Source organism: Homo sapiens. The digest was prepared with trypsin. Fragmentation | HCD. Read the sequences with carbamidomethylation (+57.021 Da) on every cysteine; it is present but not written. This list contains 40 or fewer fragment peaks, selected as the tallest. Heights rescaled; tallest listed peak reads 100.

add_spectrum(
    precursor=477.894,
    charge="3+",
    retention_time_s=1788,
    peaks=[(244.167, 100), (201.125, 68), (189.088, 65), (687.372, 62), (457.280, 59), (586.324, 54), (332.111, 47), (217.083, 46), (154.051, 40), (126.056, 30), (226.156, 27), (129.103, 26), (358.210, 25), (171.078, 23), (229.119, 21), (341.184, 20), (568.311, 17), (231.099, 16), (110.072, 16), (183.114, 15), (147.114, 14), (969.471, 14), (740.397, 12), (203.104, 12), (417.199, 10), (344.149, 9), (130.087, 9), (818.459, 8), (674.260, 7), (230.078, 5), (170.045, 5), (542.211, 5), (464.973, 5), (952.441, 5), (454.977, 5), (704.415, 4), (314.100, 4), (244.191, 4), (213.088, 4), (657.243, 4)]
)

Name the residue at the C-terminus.
Lysine, symbol K.

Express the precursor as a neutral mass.
1430.660 Da; that is (m/z − 1.00728) times 3.

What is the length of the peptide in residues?
Its length is 13 residues.

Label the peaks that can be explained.
mz,ion
129.103,y1-H2O
130.087,y1-NH3
147.114,y1
189.088,a2
201.125,internal DL-CO
203.104,internal TE-CO
213.088,internal TE-H2O
217.083,b2
226.156,y2-H2O
229.119,internal DL
230.078,internal DN
231.099,internal TE
244.167,y2
314.100,b3-H2O
332.111,b3
341.184,y3-NH3
344.149,internal DLD
358.210,y3
457.280,y4
542.211,b5-H2O
568.311,y5-H2O
586.324,y5
657.243,b6-NH3
674.260,b6
687.372,y6
740.397,y7-H2O
969.471,y9-H2O

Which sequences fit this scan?
1. SEDLDNATEVNPK | 99%

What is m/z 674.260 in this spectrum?
The peak at m/z 674.260 is b6: the first 6 residues (SEDLDN), charge 1+.

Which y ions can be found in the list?
y1, y2, y3, y4, y5 and y6.

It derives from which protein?
Sciellin (SCEL, O95171), residues 347 to 359.